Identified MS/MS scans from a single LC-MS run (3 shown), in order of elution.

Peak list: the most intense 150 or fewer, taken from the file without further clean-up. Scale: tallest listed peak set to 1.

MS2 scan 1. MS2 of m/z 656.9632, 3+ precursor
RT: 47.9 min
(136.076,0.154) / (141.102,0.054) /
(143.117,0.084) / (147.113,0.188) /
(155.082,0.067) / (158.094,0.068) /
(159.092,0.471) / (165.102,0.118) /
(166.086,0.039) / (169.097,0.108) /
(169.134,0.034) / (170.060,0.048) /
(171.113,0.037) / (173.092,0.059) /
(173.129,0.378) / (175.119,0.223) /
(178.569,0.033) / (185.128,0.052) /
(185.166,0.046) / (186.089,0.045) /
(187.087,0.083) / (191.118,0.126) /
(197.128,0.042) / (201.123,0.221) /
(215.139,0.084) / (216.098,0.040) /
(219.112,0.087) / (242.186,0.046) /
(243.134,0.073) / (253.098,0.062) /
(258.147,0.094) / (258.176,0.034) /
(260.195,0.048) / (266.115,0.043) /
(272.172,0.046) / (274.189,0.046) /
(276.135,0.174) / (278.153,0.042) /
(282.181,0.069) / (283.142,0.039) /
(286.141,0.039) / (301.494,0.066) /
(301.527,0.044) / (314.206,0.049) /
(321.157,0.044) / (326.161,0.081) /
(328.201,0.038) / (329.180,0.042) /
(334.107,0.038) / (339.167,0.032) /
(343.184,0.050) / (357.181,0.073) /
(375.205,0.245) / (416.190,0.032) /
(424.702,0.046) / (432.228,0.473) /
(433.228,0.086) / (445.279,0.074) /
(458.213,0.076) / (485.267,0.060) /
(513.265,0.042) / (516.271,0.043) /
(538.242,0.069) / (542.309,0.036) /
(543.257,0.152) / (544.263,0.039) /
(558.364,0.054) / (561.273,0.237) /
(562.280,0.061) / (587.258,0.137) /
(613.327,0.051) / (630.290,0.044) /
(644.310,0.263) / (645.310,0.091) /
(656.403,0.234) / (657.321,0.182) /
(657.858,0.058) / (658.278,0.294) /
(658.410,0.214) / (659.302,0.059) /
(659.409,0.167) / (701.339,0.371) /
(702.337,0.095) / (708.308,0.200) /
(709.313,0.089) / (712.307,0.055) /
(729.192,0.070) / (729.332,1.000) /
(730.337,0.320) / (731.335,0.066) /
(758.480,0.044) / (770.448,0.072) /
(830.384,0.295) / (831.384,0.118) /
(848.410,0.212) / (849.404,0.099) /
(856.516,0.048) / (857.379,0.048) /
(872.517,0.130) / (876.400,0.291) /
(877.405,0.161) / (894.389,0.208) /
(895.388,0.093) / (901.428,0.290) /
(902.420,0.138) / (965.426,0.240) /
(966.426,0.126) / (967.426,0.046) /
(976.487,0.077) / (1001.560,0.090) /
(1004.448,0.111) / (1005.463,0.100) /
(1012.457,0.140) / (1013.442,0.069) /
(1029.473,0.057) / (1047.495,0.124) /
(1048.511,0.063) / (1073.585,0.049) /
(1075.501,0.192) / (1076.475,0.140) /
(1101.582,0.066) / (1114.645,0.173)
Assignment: WRDEAAFQAWM(ox)EGPMK
Reliability: firm
Modified residues: oxidation on M11
Formula: C88H125N23O25S2
Cleavages seen: 13 of 15
Marked peaks: 147.113 y1 | 278.153 y2 | 375.205 y3 | 432.228 y4 | 561.273 y5 | 708.308 y6 | 894.389 y7 | 965.426 y8 | 343.184 b2 | 458.213 b3 | 587.258 b4 | 729.332 b6 | 876.400 b7 | 1004.448 b8 | 1075.501 b9 | 538.242 b9^2 | 543.257 y5-H2O | 644.310 y6-CH4SO | 830.384 y7-CH4SO | 901.428 y8-CH4SO | 1076.475 y9-NH3 | 326.161 b2-NH3 | 712.307 b6-NH3 | 701.339 a6 | 848.410 a7 | 1047.495 a9 | 155.082 int. GP | 191.118 int. AF-CO | 219.112 int. AF | 276.135 int. FQ | 334.107 int. M(ox)EG | 159.092 imm. W | 433.228 y4 13C | 544.263 y5-H2O 13C | 562.280 y5 13C | 645.310 y6-CH4SO 13C | 702.337 a6 13C | 709.313 y6 13C | 730.337 b6 13C | 731.335 b6 13C2 | 831.384 y7-CH4SO 13C | 877.405 b7 13C | 895.388 y7 13C | 966.426 y8 13C | 967.426 y8 13C2
Apparently also in the isolation window: TVLENVTLGQIK/2 at m/z 657.89, with 201.123 b2 | 260.195 y2 | 314.206 b3 | 445.279 y4 | 558.364 y5 | 659.409 y6 | 758.480 y7 | 872.517 y8 | 1001.560 y9 | 1114.645 y10

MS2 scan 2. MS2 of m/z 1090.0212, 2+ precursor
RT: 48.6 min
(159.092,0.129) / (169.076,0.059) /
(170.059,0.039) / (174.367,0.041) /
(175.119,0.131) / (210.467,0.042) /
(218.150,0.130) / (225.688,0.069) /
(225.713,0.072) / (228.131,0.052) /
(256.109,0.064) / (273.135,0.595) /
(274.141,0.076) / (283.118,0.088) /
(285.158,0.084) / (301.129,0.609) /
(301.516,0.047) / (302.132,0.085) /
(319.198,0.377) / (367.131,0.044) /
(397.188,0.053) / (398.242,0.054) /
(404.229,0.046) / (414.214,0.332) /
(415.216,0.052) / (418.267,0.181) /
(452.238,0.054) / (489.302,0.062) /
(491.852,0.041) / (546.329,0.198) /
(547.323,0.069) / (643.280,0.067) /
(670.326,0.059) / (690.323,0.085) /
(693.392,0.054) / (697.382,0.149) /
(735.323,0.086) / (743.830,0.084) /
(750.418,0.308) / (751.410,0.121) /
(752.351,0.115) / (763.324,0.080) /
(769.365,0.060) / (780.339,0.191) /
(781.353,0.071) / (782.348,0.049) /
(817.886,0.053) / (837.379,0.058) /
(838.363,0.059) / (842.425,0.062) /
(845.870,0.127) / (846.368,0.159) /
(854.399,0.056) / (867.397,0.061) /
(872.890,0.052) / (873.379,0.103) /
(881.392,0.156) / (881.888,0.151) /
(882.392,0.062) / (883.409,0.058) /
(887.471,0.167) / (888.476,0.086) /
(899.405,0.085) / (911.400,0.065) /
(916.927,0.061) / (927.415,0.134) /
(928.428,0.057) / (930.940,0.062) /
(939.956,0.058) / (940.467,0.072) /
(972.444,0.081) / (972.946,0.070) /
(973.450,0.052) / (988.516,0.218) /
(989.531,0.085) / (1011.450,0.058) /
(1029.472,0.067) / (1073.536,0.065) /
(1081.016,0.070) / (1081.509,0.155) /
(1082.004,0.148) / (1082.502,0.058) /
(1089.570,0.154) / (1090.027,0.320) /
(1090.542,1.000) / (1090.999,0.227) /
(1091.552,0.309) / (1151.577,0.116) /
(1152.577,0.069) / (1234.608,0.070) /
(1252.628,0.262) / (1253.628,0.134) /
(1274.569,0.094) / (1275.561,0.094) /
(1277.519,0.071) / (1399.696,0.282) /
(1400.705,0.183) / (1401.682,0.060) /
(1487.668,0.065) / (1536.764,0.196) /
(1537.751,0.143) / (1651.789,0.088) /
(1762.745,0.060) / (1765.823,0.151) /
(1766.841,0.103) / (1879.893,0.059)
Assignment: NWINDHFTYTHGFGAVTAK
Reliability: firm
Modified residues: none
Formula: C101H139N27O28
Cleavages seen: 16 of 18
Marked peaks: 218.150 y2 | 319.198 y3 | 418.267 y4 | 489.302 y5 | 546.329 y6 | 693.392 y7 | 750.418 y8 | 887.471 y9 | 988.516 y10 | 1151.577 y11 | 1252.628 y12 | 1399.696 y13 | 1536.764 y14 | 1651.789 y15 | 1765.823 y16 | 883.409 y16^2 | 939.956 y17^2 | 301.129 b2 | 414.214 b3 | 643.280 b5 | 780.339 b6 | 927.415 b7 | 743.830 b12^2 | 845.870 b14^2 | 881.392 b15^2 | 930.940 b16^2 | 1234.608 y12-H2O | 817.886 y15-NH3^2 | 283.118 b2-H2O | 397.188 b3-NH3 | 763.324 b6-NH3 | 1274.569 b10-H2O | 1275.561 b10-NH3 | 735.323 b12-NH3^2 | 872.890 b15-NH3^2 | 972.444 b17-H2O^2 | 273.135 a2 | 752.351 a6 | 1081.016 p-H2O^2 | 1081.509 p-NH3^2 | 1090.027 p^2 | 159.092 imm. W | 274.141 a2 13C | 302.132 b2 13C | 415.216 b3 13C | 846.368 b14^2 13C | 881.888 b15^2 13C | 882.392 b15^2 13C2 | 888.476 y9 13C | 972.946 b17-H2O^2 13C | 973.450 b17-H2O^2 13C2 | 1082.004 p-NH3^2 13C | 1082.502 p-NH3^2 13C2 | 1152.577 y11 13C | 1253.628 y12 13C | 1400.705 y13 13C | 1766.841 y16 13C

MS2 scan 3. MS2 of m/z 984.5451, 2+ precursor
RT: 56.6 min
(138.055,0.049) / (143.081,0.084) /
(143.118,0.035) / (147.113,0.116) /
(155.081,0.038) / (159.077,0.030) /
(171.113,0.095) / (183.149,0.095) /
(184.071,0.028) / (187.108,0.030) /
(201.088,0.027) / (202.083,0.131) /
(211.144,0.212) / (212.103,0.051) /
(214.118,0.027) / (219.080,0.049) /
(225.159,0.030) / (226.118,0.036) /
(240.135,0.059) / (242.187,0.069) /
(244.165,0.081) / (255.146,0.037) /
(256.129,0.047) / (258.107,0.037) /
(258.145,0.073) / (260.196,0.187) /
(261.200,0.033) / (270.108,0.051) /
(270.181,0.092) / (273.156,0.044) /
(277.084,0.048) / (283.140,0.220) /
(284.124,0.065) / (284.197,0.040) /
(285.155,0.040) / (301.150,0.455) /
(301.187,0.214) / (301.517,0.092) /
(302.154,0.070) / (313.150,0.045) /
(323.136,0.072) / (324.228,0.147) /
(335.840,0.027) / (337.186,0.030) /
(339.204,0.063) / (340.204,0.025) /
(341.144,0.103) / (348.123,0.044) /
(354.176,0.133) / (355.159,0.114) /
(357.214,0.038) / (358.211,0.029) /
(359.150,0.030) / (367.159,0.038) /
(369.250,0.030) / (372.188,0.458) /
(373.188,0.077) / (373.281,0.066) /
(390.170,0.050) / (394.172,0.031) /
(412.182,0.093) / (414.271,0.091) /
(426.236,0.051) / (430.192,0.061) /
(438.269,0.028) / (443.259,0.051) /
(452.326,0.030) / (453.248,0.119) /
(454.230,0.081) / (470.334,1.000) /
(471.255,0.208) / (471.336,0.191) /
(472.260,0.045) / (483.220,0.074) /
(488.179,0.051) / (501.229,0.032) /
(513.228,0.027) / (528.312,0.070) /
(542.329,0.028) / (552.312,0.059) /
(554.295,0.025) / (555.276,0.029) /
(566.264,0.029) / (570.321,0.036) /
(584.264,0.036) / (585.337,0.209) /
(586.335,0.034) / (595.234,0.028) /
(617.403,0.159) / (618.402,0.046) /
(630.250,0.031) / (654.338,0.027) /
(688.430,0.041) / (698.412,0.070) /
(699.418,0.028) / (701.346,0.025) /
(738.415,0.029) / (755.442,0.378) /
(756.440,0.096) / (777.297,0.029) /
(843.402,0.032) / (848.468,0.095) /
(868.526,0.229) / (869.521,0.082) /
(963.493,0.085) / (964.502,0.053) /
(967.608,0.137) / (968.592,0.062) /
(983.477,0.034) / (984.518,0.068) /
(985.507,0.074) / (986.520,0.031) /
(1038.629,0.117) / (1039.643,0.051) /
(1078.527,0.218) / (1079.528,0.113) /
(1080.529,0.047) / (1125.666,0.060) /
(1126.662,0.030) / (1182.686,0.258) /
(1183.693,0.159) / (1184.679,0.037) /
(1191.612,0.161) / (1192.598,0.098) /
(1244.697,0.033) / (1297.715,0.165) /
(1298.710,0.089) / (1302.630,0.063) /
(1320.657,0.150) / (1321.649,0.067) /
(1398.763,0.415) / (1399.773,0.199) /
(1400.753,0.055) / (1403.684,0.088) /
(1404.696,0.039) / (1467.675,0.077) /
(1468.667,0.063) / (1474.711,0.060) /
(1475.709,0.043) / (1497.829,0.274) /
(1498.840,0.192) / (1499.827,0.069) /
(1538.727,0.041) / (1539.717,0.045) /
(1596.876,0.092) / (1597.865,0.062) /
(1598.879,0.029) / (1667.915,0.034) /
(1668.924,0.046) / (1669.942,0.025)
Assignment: NSVAVVTDGSAVLGLGNIGPK
Reliability: firm
Modified residues: none
Formula: C85H146N24O29
Cleavages seen: 18 of 20
Marked peaks: 147.113 y1 | 244.165 y2 | 301.187 y3 | 414.271 y4 | 528.312 y5 | 585.337 y6 | 698.412 y7 | 755.442 y8 | 868.526 y9 | 1038.629 y11 | 1125.666 y12 | 1182.686 y13 | 1297.715 y14 | 1398.763 y15 | 1497.829 y16 | 202.083 b2 | 301.150 b3 | 372.188 b4 | 471.255 b5 | 570.321 b6 | 1667.915 b18 | 738.415 y8-NH3 | 184.071 b2-H2O | 283.140 b3-H2O | 284.124 b3-NH3 | 354.176 b4-H2O | 355.159 b4-NH3 | 453.248 b5-H2O | 454.230 b5-NH3 | 552.312 b6-H2O | 654.338 b7-NH3 | 273.156 a3 | 443.259 a5 | 542.329 a6 | 143.118 int. VA-CO | 155.081 int. GP | 159.077 int. SA | 171.113 int. VA | 187.108 int. SV | 240.135 int. SVA-H2O | 258.145 int. SVA | 270.181 int. VAV | 284.197 int. AVL | 285.155 int. LGN | 357.214 int. SVAV | 369.250 int. VAVV | 302.154 b3 13C | 373.188 b4 13C | 472.260 b5 13C | 586.335 y6 13C | 699.418 y7 13C | 756.440 y8 13C | 869.521 y9 13C | 1126.662 y12 13C | 1183.693 y13 13C | 1298.710 y14 13C | 1399.773 y15 13C | 1498.840 y16 13C | 1668.924 b18 13C
Apparently also in the isolation window: AAEGTAM(ox)ELDDC(cam)AFPLLK/2 at m/z 984.46, with 143.081 b2 | 260.196 y2 | 373.281 y3 | 430.192 b5 | 470.334 y4 | 501.229 b6 | 617.403 y5 | 848.468 y7 | 963.493 y8 | 1078.527 y9 | 1191.612 y10 | 1320.657 y11 | 1538.727 y13

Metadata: The sample was obtained from Streptomyces peucetius subsp. caesius. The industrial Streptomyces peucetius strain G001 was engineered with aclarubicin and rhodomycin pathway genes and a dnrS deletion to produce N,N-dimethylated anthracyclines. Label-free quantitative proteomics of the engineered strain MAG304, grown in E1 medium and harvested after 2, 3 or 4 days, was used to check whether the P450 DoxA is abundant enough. The protein sample was treated with trypsin for digestion. The spectra come from Q Exactive HF, and fragmentation was by HCD.